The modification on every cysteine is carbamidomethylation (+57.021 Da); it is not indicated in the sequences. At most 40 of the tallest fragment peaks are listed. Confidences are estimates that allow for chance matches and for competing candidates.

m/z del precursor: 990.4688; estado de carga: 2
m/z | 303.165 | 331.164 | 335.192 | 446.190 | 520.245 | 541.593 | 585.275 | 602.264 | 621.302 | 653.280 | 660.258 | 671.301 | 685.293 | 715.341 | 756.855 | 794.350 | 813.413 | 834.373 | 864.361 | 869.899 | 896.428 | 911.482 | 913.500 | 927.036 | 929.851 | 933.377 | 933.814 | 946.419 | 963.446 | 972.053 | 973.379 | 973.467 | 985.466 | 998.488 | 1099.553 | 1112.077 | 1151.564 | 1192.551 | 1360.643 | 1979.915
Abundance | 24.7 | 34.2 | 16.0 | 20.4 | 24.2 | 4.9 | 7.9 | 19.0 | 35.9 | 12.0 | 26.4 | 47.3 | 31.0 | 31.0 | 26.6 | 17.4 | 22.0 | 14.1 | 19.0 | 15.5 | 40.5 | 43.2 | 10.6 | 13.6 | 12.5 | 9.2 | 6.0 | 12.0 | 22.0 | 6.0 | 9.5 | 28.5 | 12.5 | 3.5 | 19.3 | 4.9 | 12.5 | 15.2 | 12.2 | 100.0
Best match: TSAATTSSSSTSSTSTSISTK
Match confidence: very likely, 90%
Modified residues: none; Calculated monoisotopic mass: 1978.9179 Da; Precursor error: +2.6 ppm; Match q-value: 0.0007; Taxon: Chlamydomonas reinhardtii; Neutral mass: 1978.923 Da; Order taken from the database: T1-S2, T5-S7, S13-I18, S19-K21
Annotation: 303.17 = a(4) | 331.16 = b(4) | 335.19 = y(3) | 585.28 = y(12)-NH3++ | 715.34 = y(15)-H2O++ | 794.35 = b(9) | 896.43 = y(19)++ | 911.48 = y(9) | 998.49 = y(10) | 1099.55 = y(11) | 1360.64 = y(14) | 1979.92 = parent

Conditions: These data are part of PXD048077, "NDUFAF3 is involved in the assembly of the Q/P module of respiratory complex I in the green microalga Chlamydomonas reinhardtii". The biological source of the sample is Chlamydomonas reinhardtii. Conditions of this sample: material: purified mitochondria; extract: immunoprecipitation eluate. Proteolytic enzyme: trypsin. Acquisition was done on Q Exactive.